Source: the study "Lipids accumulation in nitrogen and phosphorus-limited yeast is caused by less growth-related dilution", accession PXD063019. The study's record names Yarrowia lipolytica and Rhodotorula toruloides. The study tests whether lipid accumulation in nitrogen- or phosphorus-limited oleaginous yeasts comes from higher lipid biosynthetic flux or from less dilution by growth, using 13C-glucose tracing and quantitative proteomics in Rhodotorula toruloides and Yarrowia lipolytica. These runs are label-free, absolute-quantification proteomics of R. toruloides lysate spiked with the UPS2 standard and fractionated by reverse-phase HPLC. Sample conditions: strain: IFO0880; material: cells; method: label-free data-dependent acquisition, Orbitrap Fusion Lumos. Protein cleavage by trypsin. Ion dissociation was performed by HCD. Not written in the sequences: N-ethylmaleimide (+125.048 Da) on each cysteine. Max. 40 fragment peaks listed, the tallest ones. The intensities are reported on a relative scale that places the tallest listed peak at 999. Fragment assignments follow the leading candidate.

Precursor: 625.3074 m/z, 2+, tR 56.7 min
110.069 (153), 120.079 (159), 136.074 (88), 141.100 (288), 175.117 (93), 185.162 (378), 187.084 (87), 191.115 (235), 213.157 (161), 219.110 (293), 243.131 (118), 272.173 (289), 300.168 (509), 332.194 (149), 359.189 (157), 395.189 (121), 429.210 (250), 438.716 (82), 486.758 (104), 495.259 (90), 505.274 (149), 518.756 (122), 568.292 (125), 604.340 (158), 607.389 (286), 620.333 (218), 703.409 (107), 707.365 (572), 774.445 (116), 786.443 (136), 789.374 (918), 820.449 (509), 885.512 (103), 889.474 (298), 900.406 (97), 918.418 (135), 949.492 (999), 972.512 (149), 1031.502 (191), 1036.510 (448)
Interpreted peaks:
m/z 120.079: immonium F
m/z 191.115: a2
m/z 219.110: b2
m/z 332.194: b3
m/z 359.189: y3
m/z 395.189: y7(2+)
m/z 789.374: y7
m/z 900.406: y8-H2O
m/z 918.418: y8
m/z 1031.502: y9
Ranked matches:
  AFLEPGFEPDK - fairly high
PTMs: none | Calculated monoisotopic mass: 1248.6027 Da | Residues the ladder does not order: A1-F2, P5-E8, P9-K11
Another precursor seems to contribute: LWELSSGTTVR, charge 2, m/z 624.83; its peaks: y1 175.117, b2 300.168, b3 429.210, y6 620.333, y7 707.365, y8 820.449, y9 949.492